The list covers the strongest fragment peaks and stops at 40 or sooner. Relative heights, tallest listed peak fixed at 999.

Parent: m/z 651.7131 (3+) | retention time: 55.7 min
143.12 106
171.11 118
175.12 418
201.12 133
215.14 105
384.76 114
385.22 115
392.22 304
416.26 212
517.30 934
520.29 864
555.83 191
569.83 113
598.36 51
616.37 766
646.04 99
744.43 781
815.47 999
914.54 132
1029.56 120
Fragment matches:
175.12 → y1 +R
416.26 → y4 +GAL
517.30 → y5 +T
616.37 → y6 +V
744.43 → y7 +Q
815.47 → y8 +A
914.54 → y9 +V
1029.56 → y10 +D
385.22 → b3 +RLD
520.29 → b10++
569.83 → b11++ +V
598.36 → y6-H2O
646.04 → parent-NH3+++
143.12 → internal LG-CO
171.11 → internal LG
201.12 → internal VT
Ranking:
* RLDKLGLGADVAQVTGALR, 99%
PTMs: none; Chemical formula: C84H149N27O26; Calculated mass: 1952.1167 Da; Error: +0.4 ppm; Intensity explained: 89%; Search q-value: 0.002; Protein match: Matrix metalloproteinase-9 (MMP9, P14780); Position in protein: 600-618; Taxon: Homo sapiens; Observed mass: 1952.117 Da; Residues whose order the peaks leave open: R1-D3, K4-A9, G16-L18

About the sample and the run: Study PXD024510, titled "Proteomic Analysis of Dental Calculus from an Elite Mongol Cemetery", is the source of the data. Source organism: Homo sapiens. Proteins were digested with trypsin. Instrument = Q Exactive.